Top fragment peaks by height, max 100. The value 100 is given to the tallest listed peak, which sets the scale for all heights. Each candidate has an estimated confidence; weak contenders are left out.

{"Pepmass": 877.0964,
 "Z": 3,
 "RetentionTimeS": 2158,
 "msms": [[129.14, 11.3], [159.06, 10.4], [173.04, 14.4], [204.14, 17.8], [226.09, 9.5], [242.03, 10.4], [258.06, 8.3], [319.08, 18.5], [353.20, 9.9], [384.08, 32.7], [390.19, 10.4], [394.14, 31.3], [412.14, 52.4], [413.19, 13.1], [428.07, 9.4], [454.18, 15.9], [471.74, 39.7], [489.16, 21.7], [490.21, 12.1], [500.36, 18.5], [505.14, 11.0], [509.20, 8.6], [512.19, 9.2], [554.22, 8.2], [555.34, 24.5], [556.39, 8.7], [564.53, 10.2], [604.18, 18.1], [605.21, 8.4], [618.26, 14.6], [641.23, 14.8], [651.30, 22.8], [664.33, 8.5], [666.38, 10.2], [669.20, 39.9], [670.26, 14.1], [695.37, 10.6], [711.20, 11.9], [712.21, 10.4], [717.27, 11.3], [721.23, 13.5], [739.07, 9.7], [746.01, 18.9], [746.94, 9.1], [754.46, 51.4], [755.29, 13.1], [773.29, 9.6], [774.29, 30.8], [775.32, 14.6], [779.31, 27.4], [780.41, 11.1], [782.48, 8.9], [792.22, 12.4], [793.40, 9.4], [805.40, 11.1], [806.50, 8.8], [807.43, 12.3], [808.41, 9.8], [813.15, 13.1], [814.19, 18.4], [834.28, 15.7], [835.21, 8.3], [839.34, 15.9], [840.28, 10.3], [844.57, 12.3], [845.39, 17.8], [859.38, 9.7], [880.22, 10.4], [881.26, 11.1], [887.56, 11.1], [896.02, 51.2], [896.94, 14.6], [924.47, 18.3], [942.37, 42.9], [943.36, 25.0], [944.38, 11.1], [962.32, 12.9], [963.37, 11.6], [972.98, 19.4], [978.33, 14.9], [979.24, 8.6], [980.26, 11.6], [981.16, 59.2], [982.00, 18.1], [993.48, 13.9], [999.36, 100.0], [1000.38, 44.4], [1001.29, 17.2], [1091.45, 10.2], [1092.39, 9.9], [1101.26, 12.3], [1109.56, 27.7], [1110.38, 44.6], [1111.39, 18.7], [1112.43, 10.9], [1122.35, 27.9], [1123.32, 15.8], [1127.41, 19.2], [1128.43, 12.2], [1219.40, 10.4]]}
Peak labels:
ion	m/z
y2 +GK	204.14
y3 +D	319.08
y5 +GL	489.16
y6 +D	604.18
y7 +L	717.27
y8 +G	774.29
y9 +A	845.39
y10 +P	942.37
y10^2	471.74
y11 +G	999.36
y12 +Q	1127.41
y16^2	754.46
y19^2 +P[Oxidation]P[Oxidation]G	896.02
y21^2 +P[Oxidation]G	981.16
y24^2 +P[Oxidation]GS	1109.56
b3 +GPS	242.03
b5 +GL	412.14
b8 +P[Oxidation]GS	669.20
b13	1122.35
b14 +P	1219.40
b16^2 +P[Oxidation]G	695.37
b19^2 +IQG	844.57
b5-H2O	394.14
a5	384.08
a7	554.22
b10 or y18^2	839.34
b5 M+1	413.19
y6 M+1	605.21
b8 M+1	670.26
y8 M+1	775.32
y10 M+1	943.36
y11 M+1	1000.38
b13 M+1	1123.32
y12 M+1	1128.43
Proposed sequence: GPSGLP[Oxidation]GSP[Oxidation]GP[Oxidation]P[Oxidation]GPP[Oxidation]GIQGPAGLDGLDGK
Confidence: more likely than not
Alternatives: GPSGLP[Oxidation]GSP[Oxidation]GP[Oxidation]P[Oxidation]GP[Oxidation]PGIQGPAGLDGLDGK, less likely

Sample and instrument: Organism(s): Homo sapiens. The sample: material: frozen kidney biopsy tissue; extract: IgG co-immunoprecipitation (protein G beads). Protease for the digest: trypsin. Tandem mass spectra were obtained on Orbitrap Fusion Lumos by means of HCD fragmentation. Expect fragment mass errors of up to 0.5 m/z.